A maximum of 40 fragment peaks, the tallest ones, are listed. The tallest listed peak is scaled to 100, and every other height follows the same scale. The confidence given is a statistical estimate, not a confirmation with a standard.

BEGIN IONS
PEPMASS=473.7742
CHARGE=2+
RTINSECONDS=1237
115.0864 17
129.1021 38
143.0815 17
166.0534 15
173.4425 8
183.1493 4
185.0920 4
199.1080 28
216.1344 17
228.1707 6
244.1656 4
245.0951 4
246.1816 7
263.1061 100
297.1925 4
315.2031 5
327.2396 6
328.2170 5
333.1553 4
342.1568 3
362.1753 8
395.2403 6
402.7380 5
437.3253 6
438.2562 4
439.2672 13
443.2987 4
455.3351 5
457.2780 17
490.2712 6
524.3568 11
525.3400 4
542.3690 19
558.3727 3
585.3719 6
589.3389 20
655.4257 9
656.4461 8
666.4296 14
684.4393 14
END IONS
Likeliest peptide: AASKVKVPM(ox)
Confidence: 99%
Formula: C41H75N11O12S | Monoisotopic mass: 945.5317 Da | Precursor mass error: +2.2 ppm | Backbone bonds with an ion: 7 of 8 | Taxon: Homo sapiens | Measured neutral mass: 945.534 Da
Assignments:
- 263.1061: y2
- 199.1080: y2-CH4SO
- 589.3389: y5
- 457.2780: b5
- 143.0815: b2
- 216.1344: int. SK
- 115.0864: a2
- 166.0534: y1
- 684.4393: b7
- 666.4296: b7-H2O
- 439.2672: b5-H2O
- 656.4461: a7
- 362.1753: y3
- 585.3719: b6
- 228.1707: int. KV
- 327.2396: int. VKV
- 490.2712: y4
- 315.2031: int. SKV
- 455.3351: int. KVKV
- 402.7380: y7²⁺
- 438.2562: y8²⁺
- 245.0951: y2-H2O
- 525.3400: y5-CH4SO
- 443.2987: int. SKVK
- 297.1925: int. SKV-H2O

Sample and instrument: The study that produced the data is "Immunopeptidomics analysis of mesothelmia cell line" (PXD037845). Sample: Homo sapiens. The peptides were measured without protease digestion. Run on Orbitrap Fusion.